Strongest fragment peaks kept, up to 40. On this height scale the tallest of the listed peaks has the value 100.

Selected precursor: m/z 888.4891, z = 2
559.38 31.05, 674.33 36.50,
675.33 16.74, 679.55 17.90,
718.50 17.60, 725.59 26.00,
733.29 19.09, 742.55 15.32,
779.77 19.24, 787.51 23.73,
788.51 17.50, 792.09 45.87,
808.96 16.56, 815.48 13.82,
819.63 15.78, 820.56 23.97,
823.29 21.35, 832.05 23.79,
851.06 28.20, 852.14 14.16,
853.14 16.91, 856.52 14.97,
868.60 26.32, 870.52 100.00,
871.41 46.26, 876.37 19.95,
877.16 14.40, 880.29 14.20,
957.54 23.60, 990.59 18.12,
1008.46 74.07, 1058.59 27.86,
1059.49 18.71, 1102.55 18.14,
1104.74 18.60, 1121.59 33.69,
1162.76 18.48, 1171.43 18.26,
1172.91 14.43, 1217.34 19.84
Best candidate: FAPAAFLTGLLDPVTSR [near certain, 99%]
PTMs: none; Monoisotopic mass: 1774.9618 Da; Error: +1.1 ppm; Cleavages seen: 6 of 16; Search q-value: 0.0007; Protein match: AB hydrolase-1 domain-containing protein (KP509_20G031500, A0A8T2SE84); Location: 310-326
Peak identities: {"559.38": "y5+", "674.33": "y6+", "675.33": "y6+ isotope", "718.50": "b7+", "787.51": "y7+", "876.37": "b9+", "957.54": "y9+", "1058.59": "y10+", "1059.49": "y10+ isotope", "1102.55": "b11+"}

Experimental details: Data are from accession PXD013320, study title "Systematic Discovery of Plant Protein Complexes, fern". The sample was obtained from Ceratopteris richardii. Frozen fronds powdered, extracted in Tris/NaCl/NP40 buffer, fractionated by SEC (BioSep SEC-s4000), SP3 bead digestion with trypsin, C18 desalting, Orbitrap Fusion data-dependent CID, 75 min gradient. Sample conditions: run type: fraction series; material: frond extract; extract: native extract, size exclusion chromatography. Proteins were proteolysed with trypsin. Data acquired on Orbitrap Fusion. Expect fragment mass errors of up to 0.5 m/z.